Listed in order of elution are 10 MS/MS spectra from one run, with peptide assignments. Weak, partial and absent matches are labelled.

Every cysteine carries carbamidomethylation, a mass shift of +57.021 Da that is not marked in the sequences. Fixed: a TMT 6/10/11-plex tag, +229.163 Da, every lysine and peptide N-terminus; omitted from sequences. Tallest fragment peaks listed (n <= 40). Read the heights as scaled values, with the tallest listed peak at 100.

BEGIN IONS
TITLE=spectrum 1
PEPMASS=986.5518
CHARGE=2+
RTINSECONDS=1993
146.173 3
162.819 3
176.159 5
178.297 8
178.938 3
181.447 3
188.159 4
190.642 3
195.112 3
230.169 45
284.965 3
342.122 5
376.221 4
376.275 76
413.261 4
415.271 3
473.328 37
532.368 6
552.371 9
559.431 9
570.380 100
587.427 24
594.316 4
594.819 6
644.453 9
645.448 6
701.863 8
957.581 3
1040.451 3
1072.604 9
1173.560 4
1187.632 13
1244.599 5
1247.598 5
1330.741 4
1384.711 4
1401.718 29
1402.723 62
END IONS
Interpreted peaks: 195.112: int. PP, 230.169: intact tag, 376.275: y1, 473.328: y2, 552.371: y3-H2O, 559.431: a1, 570.380: y3, 587.427: b1, 594.316: b7^2, 594.819: b7^2 M+1, 644.453: b2, 957.581: b5, 1072.604: b6, 1187.632: b7, 1384.711: b9-NH3, 1401.718: b9, 1402.723: b9 M+1
Best hit: KGPSEDDVDPPK isolated at M+1 (confidence 99%)
Backbone bonds with an ion: 8 of 11 | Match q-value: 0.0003 | Residues the ladder does not order: P3-E5, V8-D9

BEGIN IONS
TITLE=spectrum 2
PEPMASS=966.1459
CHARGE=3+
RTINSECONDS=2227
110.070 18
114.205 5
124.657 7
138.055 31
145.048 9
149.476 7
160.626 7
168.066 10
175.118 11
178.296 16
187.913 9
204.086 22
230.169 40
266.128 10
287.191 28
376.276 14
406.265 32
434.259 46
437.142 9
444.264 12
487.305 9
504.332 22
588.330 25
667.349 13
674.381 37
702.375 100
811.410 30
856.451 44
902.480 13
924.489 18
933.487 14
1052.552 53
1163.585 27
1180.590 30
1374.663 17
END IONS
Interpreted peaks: 110.070: Imm-H, 175.118: y1, 230.169: intact tag, 287.191: b1, 406.265: a2, 434.259: b2, 588.330: b4, 667.349: y7, 674.381: a5, 702.375: b5, 811.410: y9, 856.451: b7, 924.489: y10, 1052.552: y12, 1163.585: y13-NH3, 1180.590: y13, 1374.663: y15
Best hit: GFPGNPGPP[Oxidation]GSP[Oxidation]GAAGHQGAIGSP[Oxidation]GPAGPR (confidence 30%)

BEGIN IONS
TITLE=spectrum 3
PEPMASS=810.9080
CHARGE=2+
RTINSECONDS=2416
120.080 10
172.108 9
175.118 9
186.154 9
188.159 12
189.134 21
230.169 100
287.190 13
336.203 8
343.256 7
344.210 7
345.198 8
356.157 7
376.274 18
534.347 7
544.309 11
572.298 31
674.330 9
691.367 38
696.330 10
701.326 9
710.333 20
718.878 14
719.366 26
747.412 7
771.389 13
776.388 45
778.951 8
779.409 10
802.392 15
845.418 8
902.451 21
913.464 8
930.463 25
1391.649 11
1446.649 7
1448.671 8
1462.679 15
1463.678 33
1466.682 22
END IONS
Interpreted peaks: 120.080: Imm-F, 172.108: y1-NH3, 189.134: y1, 230.169: intact tag, 287.190: b1, 336.203: y2, 344.210: b2, 356.157: int. PGSN, 572.298: b5, 674.330: y6-NH3, 691.367: a6, 719.366: b6, 776.388: b7, 802.392: parent-NH3^2, 845.418: y8, 902.451: y9, 930.463: b9
Best hit: GGGGNFGPGPGSNFR[Methyl] (confidence 90%)
Backbone bonds with an ion: 8 of 14 | Residues the ladder does not order: G3-N5, P8-G9, P10-N13

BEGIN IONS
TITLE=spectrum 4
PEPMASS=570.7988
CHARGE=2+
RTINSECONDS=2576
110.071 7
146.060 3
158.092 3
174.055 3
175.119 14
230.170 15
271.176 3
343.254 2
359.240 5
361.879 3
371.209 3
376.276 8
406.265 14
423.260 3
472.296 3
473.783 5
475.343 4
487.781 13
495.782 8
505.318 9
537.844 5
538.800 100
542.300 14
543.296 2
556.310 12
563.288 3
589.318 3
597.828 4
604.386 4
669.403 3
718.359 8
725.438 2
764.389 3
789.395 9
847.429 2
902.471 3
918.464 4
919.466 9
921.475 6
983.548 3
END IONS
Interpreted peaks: 158.092: y1-NH3, 175.119: y1, 230.170: intact tag, 271.176: y2-NH3, 359.240: y3, 538.800: parent-CH4SO^2, 589.318: b3-CH4SO, 718.359: b4-CH4SO, 764.389: y6, 789.395: b5-CH4SO
Best hit: M[Oxidation]FEEALR (confidence 60%)

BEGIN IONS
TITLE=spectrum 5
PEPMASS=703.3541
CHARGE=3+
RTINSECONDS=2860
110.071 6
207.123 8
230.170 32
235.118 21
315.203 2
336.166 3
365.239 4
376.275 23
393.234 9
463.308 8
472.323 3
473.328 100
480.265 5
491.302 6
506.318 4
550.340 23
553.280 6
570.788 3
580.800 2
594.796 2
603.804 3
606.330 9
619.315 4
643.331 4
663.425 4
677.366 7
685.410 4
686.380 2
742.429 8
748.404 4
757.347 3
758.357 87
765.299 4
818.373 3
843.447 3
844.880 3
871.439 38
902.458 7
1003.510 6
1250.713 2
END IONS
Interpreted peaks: 110.071: Imm-H, 207.123: int. PH-CO, 230.170: intact tag, 235.118: int. PH, 336.166: int. PHT, 365.239: a1, 376.275: y1, 393.234: b1, 473.328: y2, 480.265: b2, 553.280: b7^2, 570.788: y8^2, 594.796: b8-H2O^2, 603.804: b8^2, 619.315: y9^2, 643.331: b3, 685.410: y4, 742.429: y5, 758.357: b4, 818.373: b12^2, 843.447: a5, 871.439: b5, 902.458: y6, 1003.510: y7
Best hit: YSYDIPHTCGPDPK (confidence 99%)
Backbone bonds with an ion: 12 of 13 | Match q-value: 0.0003 | Residues the ladder does not order: P11-D12

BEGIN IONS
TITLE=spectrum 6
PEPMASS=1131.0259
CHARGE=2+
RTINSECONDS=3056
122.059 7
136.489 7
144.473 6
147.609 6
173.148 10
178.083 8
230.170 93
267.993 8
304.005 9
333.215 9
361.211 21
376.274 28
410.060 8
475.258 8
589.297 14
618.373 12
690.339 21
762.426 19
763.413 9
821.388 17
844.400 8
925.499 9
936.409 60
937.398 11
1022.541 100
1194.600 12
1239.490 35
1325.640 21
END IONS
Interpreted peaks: 230.170: intact tag, 333.215: a1, 361.211: b1, 376.274: y1, 475.258: b3, 589.297: b5, 618.373: y4, 690.339: b6, 762.426: y6, 821.388: b7, 925.499: y7, 936.409: b8, 1022.541: y8, 1194.600: y10, 1239.490: b11, 1325.640: y11
Best hit: MGGGGTMN[Deamidated]MGDPYGSGGQK (confidence 90%)
Backbone bonds with an ion: 12 of 18 | Residues the ladder does not order: G10-D11, G14-S15, G16-Q18

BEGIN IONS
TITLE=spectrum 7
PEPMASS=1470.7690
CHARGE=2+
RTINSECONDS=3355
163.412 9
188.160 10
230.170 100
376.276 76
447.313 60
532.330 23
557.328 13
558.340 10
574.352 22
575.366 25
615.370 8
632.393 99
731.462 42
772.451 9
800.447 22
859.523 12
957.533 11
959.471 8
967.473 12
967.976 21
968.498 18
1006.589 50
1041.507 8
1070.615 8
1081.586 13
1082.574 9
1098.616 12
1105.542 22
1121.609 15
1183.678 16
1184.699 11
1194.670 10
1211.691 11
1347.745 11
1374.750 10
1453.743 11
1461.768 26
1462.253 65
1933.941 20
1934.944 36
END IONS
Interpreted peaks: 230.170: intact tag, 376.276: y1, 447.313: y2, 557.328: b3-NH3, 558.340: y3-NH3, 574.352: b3, 575.366: y3, 615.370: y4-NH3, 632.393: y4, 731.462: y5, 772.451: a5, 800.447: b5, 859.523: y6, 967.473: b15^2, 967.976: b15^2 M+1, 968.498: b7-NH3, 1006.589: y7, 1070.615: a8, 1081.586: b8-NH3, 1098.616: b8, 1121.609: y8, 1194.670: b9-NH3, 1211.691: b9, 1374.750: b10, 1461.768: b11, 1933.941: b15, 1934.944: b15 M+1
Best hit: TSRPENAIIYSNNEDFQVGQAK isolated at M+1 (confidence 90%); else TSRPENAIIYSNN[Deamidated]EDFQVGQAK (confidence 5%)
Backbone bonds with an ion: 14 of 21 | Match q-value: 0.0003 | Residues the ladder does not order: T1-R3, P4-E5, N6-I8, N12-E14

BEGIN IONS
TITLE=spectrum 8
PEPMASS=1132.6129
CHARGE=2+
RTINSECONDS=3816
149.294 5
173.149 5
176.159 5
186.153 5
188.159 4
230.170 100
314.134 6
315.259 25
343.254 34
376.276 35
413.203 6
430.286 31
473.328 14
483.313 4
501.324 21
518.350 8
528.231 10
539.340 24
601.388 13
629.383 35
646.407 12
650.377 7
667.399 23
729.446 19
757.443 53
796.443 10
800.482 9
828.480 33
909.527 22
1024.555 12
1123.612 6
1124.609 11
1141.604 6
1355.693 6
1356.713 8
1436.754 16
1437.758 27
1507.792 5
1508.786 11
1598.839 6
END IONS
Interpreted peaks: 230.170: intact tag, 314.134: int. PSE, 315.259: a1, 343.254: b1, 376.276: y1, 413.203: int. PSEV, 430.286: b2, 473.328: a3, 483.313: b3-H2O, 501.324: b3, 528.231: int. PSEVD, 539.340: y2, 601.388: a4, 629.383: b4, 650.377: y3-NH3, 667.399: y3, 729.446: a5, 757.443: b5, 796.443: y4, 800.482: a6, 828.480: b6, 909.527: y5, 1024.555: y6, 1123.612: y7, 1141.604: b9, 1355.693: b11, 1436.754: y10, 1437.758: y10 M+1, 1507.792: y11
Best hit: ISAQQAPSEVDLEQYK (confidence 99%)
Backbone bonds with an ion: 13 of 15 | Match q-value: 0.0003 | Residues the ladder does not order: P7-E9

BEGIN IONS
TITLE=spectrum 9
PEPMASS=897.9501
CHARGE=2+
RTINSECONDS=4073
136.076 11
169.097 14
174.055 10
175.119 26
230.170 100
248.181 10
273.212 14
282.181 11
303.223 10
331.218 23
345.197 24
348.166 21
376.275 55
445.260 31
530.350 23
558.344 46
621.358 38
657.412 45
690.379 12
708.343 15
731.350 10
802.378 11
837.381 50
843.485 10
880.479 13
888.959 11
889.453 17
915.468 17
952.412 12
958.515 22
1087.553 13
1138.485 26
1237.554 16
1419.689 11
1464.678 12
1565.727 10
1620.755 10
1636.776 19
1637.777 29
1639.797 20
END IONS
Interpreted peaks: 175.119: y1, 230.170: intact tag, 303.223: a1, 331.218: b1, 348.166: y2-NH3, 445.260: b2, 530.350: a3, 558.344: b3, 657.412: b4, 708.343: y6, 837.381: y7, 843.485: b5, 888.959: parent-H2O^2, 889.453: parent-H2O^2 M+1, 952.412: y8, 958.515: b6, 1087.553: b7, 1138.485: y9, 1237.554: y10, 1464.678: y12, 1620.755: b12
Best hit: TNLVWDEASGQW[Trp->Kynurenin]R (confidence 90%)
Backbone bonds with an ion: 8 of 12 | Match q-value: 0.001 | Residues the ladder does not order: A8-W12

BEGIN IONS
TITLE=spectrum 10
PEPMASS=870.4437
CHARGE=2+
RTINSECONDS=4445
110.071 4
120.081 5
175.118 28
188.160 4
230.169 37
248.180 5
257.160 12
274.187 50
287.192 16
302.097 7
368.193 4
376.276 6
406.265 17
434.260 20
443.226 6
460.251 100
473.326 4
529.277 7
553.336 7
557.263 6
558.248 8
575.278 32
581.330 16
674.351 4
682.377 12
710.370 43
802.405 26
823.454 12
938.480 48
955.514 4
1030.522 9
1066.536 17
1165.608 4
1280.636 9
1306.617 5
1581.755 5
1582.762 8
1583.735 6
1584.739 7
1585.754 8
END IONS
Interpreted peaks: 120.081: Imm-F, 175.118: y1, 230.169: intact tag, 257.160: y2-NH3, 274.187: y2, 287.192: b1, 302.097: int. N[Deamidated]GE, 406.265: a2, 434.260: b2, 443.226: y4-NH3, 460.251: y4, 553.336: a3, 557.263: y5-H2O, 558.248: y5-NH3, 575.278: y5, 581.330: b3, 674.351: y6, 682.377: a4, 710.370: b4, 802.405: y7, 823.454: b5, 938.480: b6, 1030.522: y9, 1066.536: b7, 1165.608: b8, 1280.636: b9, 1306.617: y11
Best hit: GFFEIDQVN[Deamidated]GEVR (confidence 99%)
Backbone bonds with an ion: 11 of 12 | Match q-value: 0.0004 | Residues the ladder does not order: G10-E11

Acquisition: Species in the dataset: Homo sapiens and Mus musculus. The sample: method: TMT isobaric labelling, high pH reversed-phase fractionation, nanoLC-MS/MS DDA; fraction: fraction 10. Peptides were generated by digestion with trypsin. Peptide fragmentation: HCD.